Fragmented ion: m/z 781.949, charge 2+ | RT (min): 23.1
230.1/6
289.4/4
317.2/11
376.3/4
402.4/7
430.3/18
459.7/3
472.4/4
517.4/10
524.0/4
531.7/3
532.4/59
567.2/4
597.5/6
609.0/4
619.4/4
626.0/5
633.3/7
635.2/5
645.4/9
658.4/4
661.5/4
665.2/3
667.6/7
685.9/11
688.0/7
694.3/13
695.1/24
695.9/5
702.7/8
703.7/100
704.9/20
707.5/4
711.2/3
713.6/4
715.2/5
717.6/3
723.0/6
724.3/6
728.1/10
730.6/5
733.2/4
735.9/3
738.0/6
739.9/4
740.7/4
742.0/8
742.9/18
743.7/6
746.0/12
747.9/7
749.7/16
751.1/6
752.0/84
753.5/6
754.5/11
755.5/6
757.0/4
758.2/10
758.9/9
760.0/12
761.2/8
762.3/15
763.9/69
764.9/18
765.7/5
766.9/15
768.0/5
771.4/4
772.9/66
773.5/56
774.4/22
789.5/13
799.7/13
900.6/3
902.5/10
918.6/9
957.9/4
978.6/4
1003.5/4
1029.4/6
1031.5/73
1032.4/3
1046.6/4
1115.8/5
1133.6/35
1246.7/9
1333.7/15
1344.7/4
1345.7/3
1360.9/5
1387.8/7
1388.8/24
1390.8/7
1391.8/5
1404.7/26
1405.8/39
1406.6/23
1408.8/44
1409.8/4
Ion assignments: 532.4 y2 +K(+229.16)R | 661.5 y3 +E | 789.5 y4 +Q | 918.6 y5 +E | 459.7 y5++ | 1046.6 y6 +Q | 1133.6 y7 +S | 1246.7 y8 +I | 317.2 b1 +(+229.16)-S | 430.3 b2 +I | 517.4 b3 +S | 645.4 b4 +Q | 902.5 b6 +EQ | 1031.5 b7 +E | 1388.8 b8 +K(+229.16) | 695.1 b8++ | 900.6 y5-H2O | 402.4 a2 | 1003.5 a7 | 772.9 precursor-H2O++ | 1032.4 b7 M+1
Leading candidate: (+229.16)-SISQEQEK(+229.16)R
Confidence: secure
Calculated mass: 1561.8830 Da | Intensity explained: 29% | Backbone bonds with an ion: 8 of 8 | Source protein: TBC1 domain family member 15 (TBC1D15, Q8TC07) | Protein positions: 392-400 | Stretches of unproven order: none

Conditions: The sample was prepared from Homo sapiens. The digesting enzyme was trypsin. Setup: Orbitrap Fusion Lumos, CID. Fragments were measured at unit resolution, so match them within 0.5 m/z.